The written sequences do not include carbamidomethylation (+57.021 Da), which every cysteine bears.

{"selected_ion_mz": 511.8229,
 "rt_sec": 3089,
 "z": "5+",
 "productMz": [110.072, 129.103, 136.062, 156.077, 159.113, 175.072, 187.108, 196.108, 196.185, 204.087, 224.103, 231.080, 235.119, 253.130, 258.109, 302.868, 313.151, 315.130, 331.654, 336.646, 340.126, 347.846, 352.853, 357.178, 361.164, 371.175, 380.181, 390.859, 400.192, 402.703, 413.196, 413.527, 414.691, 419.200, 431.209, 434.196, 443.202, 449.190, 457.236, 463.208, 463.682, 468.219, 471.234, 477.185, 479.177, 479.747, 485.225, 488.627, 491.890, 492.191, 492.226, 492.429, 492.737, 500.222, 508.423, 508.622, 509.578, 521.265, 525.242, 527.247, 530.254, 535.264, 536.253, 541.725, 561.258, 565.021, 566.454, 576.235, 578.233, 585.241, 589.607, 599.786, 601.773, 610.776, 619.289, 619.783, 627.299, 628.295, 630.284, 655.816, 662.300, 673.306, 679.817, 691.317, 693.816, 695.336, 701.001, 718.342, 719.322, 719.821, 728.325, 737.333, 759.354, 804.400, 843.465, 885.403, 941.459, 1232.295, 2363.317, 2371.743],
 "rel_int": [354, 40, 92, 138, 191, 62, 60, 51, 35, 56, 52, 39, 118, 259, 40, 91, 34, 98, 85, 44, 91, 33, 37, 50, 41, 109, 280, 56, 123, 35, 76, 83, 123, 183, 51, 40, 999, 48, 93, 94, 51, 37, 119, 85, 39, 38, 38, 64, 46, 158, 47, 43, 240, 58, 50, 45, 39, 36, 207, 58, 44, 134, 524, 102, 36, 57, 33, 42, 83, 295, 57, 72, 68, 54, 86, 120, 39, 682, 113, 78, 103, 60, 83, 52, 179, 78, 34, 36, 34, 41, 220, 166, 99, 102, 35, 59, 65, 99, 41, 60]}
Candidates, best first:
1. DSHHTLLHQEGMSVGS[Phospho]PHGSQPH (confidence 99%)
Mods: phosphorylation on S16
Precursor error: -1.1 ppm
Cleavages seen: 19 of 22
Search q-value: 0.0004
Taxon: Homo sapiens
Measured neutral mass: 2554.078 Da
Residues whose order the peaks leave open: D1-H3, S20-Q21
Peak annotations: immonium H at 110.072 | y1 at 156.077 | internal SV-28 at 159.113 | a2 at 175.072 | internal SV at 187.108 | y2-18 at 235.119 | y2 at 253.130 | internal QE at 258.109 | internal SQP at 313.151 | internal QEG at 315.130 | y6^2 at 331.654 | b3 at 340.126 | b9^3 at 357.178 | y7-18^2 at 371.175 | y7^2 at 380.181 | b10^3 at 400.192 | b7^2 at 402.703 | y8-98^2 at 414.691 | b11^3 at 419.200 | y9-98^2 at 443.202 | a4 at 449.190 | internal SHHT at 463.208 | y8^2 at 463.682 | y4 at 468.219 | b8^2 at 471.234 | b4 at 477.185 | b13^3 at 491.890 | y9^2 at 492.191 | prec-98^5 at 492.226 | prec-98^5+i at 492.429 | y10-98^2 at 492.737 | prec-17^5 at 508.423 | prec-17^5+i at 508.622 | y5 at 525.242 | b9^2 at 535.264 | y11-98^2 at 536.253 | y10^2 at 541.725 | y11-18^2 at 576.235 | b5 at 578.233 | y11^2 at 585.241 | b10^2 at 599.786 | y12-98^2 at 601.773 | b11-18^2 at 619.289 | b11-17^2 at 619.783 | b11^2 at 628.295 | y13-98^2 at 630.284 | y6 at 662.300 | b6-18 at 673.306 | b6 at 691.317 | b12^2 at 693.816 | b13-18^2 at 728.325 | b13^2 at 737.333 | y7 at 759.354 | b7 at 804.400 | y9-98 at 885.403 | b8 at 941.459

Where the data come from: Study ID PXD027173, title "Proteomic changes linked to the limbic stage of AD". Biological source: Homo sapiens. Cleaved with trypsin. Instrument: Q Exactive HF; fragmentation: HCD.